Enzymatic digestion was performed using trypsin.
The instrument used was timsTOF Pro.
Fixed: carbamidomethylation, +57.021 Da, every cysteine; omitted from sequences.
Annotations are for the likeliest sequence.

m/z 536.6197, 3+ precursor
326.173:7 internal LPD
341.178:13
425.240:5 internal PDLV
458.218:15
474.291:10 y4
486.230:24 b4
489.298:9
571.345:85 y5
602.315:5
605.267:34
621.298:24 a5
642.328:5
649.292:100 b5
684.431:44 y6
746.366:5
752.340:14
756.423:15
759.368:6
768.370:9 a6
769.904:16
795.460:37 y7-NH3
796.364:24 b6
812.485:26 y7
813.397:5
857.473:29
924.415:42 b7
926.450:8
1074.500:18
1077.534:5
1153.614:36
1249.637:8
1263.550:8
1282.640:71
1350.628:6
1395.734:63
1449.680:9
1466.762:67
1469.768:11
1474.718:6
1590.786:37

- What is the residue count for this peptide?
  Length: 13 residues.

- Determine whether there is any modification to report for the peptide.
  None.

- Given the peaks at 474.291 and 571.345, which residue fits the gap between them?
  The two peaks differ by 97.054; this matches proline (P), residue mass 97.053.

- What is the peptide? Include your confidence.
  1) REAEYFQLPDLVK (very high)

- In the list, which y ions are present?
  y4, y5, y6 and y7.

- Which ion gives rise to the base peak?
  That's b5 at m/z 649.292, in other words the first 5 residues (REAEY), charge 1+.

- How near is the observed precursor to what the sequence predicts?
  A theoretical m/z of 536.6191 puts the error at +1.1 ppm.